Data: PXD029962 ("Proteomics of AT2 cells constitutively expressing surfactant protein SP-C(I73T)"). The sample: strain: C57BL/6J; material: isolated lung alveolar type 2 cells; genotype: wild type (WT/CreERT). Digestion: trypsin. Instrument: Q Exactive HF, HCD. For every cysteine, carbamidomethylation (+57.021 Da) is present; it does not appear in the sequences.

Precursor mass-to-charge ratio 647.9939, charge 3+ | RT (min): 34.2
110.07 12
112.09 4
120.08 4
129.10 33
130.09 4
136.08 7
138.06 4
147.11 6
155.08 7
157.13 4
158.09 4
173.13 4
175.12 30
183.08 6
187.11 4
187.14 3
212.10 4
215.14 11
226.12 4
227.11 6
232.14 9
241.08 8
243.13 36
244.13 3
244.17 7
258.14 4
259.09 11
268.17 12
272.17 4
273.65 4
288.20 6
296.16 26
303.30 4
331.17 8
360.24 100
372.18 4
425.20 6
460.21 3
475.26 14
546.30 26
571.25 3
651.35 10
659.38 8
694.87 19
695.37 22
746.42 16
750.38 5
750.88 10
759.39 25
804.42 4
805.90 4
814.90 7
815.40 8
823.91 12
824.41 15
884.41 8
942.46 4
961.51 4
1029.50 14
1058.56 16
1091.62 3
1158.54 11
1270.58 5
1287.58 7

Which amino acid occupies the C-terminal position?
Arginine (R).

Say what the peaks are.
360.24 (y3), 243.13 (int. LE), 175.12 (y1), 296.16 (b3), 546.30 (y5), 759.39 (y14^2), 695.37 (y13^2 isotope), 694.87 (y13^2), 746.42 (y7), 1058.56 (y10), 824.41 (y15^2 isotope), 475.26 (y4), 268.17 (a3), 823.91 (y15^2), 215.14 (int. LE-CO), 259.09 (int. EE), 750.88 (y14-H2O^2 isotope), 651.35 (y12^2), 232.14 (y2), 815.40 (y15-NH3^2), 659.38 (y6), 241.08 (int. EE-H2O), 884.41 (b8), 331.17 (int. SSR), 155.08 (a2), 814.90 (y15-H2O^2), 425.20 (b4), 183.08 (b2), 750.38 (y14-H2O^2), 273.65 (y5^2), 961.51 (y9), 112.09 (imm. R-NH3), 158.09 (y1-NH3), 372.18 (int. LEE), 460.21 (int. ESSR), 244.13 (int. DK)

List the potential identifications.
(pyro)-QALEESSRPSQSLADKGR, very strong

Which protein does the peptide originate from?
Ciliary rootlet coiled-coil protein 2 (Crocc2, F6XLV1), residues 1505 to 1522.